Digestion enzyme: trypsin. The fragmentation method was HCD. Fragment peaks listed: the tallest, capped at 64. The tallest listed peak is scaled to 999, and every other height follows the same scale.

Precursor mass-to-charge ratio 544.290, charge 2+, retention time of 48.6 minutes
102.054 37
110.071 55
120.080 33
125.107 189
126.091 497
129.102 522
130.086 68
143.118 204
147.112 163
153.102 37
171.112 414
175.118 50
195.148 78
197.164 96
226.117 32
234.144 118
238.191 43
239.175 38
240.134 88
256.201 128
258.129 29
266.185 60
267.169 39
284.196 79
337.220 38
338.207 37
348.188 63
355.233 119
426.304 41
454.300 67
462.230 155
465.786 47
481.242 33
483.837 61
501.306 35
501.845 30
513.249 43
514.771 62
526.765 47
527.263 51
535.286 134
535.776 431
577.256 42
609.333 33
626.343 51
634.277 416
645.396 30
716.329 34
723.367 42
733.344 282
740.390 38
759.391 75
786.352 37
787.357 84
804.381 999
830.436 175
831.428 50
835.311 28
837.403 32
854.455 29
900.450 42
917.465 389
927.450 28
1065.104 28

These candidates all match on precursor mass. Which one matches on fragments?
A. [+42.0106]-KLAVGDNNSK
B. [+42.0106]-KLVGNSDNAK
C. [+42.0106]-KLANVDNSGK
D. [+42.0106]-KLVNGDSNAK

Option A. Count the b and y ions that match: 15 for A, 5 for B, 7 for C and 5 for D.

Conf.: 99%
Peak assignments:
147.112 → y1
234.144 → y2
348.188 → y3
462.230 → y4
577.256 → y5
634.277 → y6
733.344 → y7
804.381 → y8
917.465 → y9
171.112 → b1
284.196 → b2
355.233 → b3
454.300 → b4
626.343 → b6
740.390 → b7
129.102 → y1-18
130.086 → y1-17
787.357 → y8-17
266.185 → b2-18
267.169 → b2-17
337.220 → b3-18
338.207 → b3-17
723.367 → b7-17
837.403 → b8-17
143.118 → a1
256.201 → a2
426.304 → a4
535.286 → prec-18^2
535.776 → prec-17^2